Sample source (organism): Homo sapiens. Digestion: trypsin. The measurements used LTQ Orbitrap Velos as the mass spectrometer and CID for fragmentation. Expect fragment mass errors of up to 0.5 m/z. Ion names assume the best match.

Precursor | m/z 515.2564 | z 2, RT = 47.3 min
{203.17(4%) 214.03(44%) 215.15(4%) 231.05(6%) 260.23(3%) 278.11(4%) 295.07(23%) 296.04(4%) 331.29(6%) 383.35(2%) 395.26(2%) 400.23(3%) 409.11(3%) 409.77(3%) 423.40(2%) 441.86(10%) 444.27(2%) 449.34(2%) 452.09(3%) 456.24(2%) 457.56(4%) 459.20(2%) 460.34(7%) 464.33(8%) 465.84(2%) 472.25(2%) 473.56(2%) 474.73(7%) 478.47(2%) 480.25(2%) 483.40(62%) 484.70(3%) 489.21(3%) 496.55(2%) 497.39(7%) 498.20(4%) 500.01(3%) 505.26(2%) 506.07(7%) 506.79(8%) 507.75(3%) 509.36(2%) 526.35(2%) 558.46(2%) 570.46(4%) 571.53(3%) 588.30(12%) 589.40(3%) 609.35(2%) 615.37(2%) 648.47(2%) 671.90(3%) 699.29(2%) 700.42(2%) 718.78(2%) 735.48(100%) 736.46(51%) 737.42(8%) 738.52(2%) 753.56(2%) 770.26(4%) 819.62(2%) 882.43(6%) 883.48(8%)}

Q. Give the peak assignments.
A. 260.23 = y2 +LK; 331.29 = y3 +A; 460.34 = y4 +E; 588.30 = y5 +K; 735.48 = y6 +F; 882.43 = y7 +M(+15.99); 441.86 = y7++; 295.07 = b2 +M(+15.99)M(+15.99); 770.26 = b6; 883.48 = b7 +L; 589.40 = y5 isotope; 736.46 = y6 isotope

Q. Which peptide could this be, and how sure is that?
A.
  M(+15.99)M(+15.99)FKEALK, 0.99

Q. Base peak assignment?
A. Identity of m/z 735.48: y6 - the last 6 residues (FKEALK), charge 1+.

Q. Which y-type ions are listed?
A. y2, y3, y4, y5, y6 and y7.

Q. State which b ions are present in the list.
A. b2, b6 and b7.

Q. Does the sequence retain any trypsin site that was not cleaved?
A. The number of missed sites is 1: after K4.